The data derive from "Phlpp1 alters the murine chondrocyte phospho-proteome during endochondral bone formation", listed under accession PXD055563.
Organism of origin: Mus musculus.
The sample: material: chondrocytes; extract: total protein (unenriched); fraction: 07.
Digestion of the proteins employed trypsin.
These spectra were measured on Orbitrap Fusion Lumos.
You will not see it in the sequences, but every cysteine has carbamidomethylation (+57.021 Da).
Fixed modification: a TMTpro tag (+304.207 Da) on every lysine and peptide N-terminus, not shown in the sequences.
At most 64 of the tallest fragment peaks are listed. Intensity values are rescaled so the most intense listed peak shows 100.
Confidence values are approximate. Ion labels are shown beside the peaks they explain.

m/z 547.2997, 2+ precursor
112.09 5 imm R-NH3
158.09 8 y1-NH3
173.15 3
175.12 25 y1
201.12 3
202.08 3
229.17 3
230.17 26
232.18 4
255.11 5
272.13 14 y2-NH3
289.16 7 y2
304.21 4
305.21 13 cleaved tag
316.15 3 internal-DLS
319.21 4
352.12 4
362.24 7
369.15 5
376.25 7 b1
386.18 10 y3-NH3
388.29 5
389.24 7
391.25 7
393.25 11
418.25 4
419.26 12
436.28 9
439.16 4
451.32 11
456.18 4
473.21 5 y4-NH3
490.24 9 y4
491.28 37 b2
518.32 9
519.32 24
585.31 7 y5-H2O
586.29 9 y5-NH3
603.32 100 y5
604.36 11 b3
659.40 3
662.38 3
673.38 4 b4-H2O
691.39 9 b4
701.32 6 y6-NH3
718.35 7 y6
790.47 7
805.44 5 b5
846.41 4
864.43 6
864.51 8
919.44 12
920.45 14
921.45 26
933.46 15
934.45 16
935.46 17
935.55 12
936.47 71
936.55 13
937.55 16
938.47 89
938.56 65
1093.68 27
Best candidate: ADLSNNR - 99%
Modified residues: only the fixed ones
Molecular formula: C38[13C]7H77N13[15N]2O16
Bonds covered: 6 of 6
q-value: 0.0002
Source protein: Beta-glucuronidase (Gusb, P12265)
Location: 49-55
Protein's organism: Mus musculus
Precursor neutral mass: 1092.585 Da